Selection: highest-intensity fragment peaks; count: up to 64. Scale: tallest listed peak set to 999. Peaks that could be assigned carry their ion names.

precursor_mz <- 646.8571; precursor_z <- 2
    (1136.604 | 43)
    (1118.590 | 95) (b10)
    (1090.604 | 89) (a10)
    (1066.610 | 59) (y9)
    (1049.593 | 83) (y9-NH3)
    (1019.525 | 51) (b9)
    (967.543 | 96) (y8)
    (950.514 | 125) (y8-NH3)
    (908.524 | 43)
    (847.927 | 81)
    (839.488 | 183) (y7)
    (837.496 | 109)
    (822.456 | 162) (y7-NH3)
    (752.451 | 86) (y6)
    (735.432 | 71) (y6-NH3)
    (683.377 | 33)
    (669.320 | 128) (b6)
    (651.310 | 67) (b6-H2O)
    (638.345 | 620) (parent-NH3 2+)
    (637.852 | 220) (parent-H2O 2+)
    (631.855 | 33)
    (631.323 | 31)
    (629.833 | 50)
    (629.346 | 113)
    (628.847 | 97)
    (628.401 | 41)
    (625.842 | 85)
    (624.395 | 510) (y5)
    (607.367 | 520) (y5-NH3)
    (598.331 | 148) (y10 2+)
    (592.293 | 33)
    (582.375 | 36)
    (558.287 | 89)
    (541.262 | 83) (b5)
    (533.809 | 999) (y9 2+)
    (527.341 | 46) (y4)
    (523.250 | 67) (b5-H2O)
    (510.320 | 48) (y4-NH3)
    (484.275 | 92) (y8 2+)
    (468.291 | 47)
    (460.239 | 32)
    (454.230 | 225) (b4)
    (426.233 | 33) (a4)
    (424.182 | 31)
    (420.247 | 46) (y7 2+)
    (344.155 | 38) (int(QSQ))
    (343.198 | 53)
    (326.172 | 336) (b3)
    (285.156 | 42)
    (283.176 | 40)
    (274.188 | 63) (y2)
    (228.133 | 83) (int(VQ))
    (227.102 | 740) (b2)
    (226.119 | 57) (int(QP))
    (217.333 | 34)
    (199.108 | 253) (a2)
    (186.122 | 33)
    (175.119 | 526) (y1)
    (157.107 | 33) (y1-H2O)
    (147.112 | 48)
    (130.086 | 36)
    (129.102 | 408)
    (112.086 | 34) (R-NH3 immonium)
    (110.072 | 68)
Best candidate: PEVQSQPPRVR
Certainty: firm, 99%
Modifications: none
Formula: C55H93N19O17
Mass error: -0.0 ppm
Bond coverage: 9 of 10
Protein: Ras GTPase-activating protein-binding protein 2 (G3bp2, P97379)
Protein positions: 282-292
Organism: Mus musculus

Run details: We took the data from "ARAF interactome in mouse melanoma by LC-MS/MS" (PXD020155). Species sampled: Mus musculus. The sample: strain: NRAS-mutated mouse melanoma cells; material: cultured melanoma cells; medium: HAM F-12 with 10% fetal bovine serum; extract: anti-ARAF immunoprecipitation, on-bead tryptic digest. The protease here was trypsin. Mass spectrometer Q Exactive HF-X, fragmentation HCD.